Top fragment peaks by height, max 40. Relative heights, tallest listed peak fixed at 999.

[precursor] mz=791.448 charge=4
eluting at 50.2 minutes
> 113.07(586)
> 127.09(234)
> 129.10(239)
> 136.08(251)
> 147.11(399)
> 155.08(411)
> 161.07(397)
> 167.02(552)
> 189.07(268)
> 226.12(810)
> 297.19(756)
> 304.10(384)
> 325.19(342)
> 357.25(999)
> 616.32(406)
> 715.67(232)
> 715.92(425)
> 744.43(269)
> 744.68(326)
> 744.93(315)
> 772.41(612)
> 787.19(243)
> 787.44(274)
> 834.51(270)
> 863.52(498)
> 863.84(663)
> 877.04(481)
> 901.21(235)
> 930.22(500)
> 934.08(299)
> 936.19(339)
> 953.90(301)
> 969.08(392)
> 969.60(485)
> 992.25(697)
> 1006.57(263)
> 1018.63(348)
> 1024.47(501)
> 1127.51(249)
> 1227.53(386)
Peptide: GMDASLSHQSLVALSEKLARLKQQTIPLK
Confidence: fairly confident, 90%
PTMs: none
Calculated monoisotopic mass: 3161.7595 Da
Intensity explained: 52%
Protein: HAUS augmin-like complex subunit 1 (HAUS1, Q96CS2)
Protein positions: 207-235
Species: Homo sapiens
Order taken from the database: G1-M2, H8-L11, V12-L14, S15-I26, P27-L28
Interpreted peaks:
147.11 → y1
357.25 → y3
877.04 → y15^2
1018.63 → y18^2
834.51 → y22^3
863.52 → y23^3
901.21 → y24^3
930.22 → y25^3
953.90 → y26^3
715.67 → y26^4
992.25 → y27^3
744.43 → y27^4
189.07 → b2
304.10 → b3
1127.51 → b11
936.19 → b26^3
129.10 → y1-H2O
161.07 → a2
787.19 → parent-NH3^4
715.92 → y26^4 M+1
744.68 → y27^4 M+1
744.93 → y27^4 M+2
787.44 → parent-NH3^4 M+1

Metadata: The material is from Homo sapiens. Proteolytic enzyme: trypsin. Ions fragmented via HCD.